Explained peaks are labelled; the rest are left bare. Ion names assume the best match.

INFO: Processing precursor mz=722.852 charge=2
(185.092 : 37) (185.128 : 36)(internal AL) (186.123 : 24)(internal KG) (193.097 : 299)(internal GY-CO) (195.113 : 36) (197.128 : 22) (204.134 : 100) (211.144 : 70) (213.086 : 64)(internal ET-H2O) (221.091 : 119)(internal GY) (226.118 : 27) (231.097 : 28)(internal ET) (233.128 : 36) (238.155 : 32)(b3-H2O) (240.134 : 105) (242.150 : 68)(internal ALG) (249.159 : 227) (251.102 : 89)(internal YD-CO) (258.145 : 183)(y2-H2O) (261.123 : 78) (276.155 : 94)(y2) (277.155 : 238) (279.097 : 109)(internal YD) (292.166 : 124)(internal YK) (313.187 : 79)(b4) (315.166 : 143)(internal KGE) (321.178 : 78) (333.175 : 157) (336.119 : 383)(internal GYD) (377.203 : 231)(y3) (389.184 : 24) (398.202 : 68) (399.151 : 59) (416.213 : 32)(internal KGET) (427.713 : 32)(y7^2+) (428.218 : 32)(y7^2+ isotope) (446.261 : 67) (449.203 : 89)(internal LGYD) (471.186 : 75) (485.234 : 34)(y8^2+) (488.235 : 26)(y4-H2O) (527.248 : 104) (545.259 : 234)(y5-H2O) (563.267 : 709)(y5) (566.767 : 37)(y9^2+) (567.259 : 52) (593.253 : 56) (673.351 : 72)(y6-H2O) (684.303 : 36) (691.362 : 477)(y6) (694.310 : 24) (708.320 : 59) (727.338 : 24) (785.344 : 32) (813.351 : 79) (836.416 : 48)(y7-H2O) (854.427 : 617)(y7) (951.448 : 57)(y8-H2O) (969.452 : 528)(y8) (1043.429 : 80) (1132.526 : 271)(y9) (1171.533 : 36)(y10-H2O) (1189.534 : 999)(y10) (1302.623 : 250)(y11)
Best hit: AALGYDYKGETEK (prob. 0.99)
Mods: none; Bonds covered: 9 of 12; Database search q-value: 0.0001; From protein: Hematopoietic lineage cell-specific protein (HCLS1, P14317); Observed mass: 1443.689 Da; Stretches of unproven order: G9-E10, E12-K13

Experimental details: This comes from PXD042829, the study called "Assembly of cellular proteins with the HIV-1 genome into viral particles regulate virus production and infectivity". The biological source of the sample is Homo sapiens. The sample: strain: SupT1; material: Flag immunoprecipitate from cell lysate. The proteins were cleaved with trypsin. Run on Q Exactive. These are deconvoluted peaks, so an ion of higher charge, the precursor included, can appear at its 1+ m/z.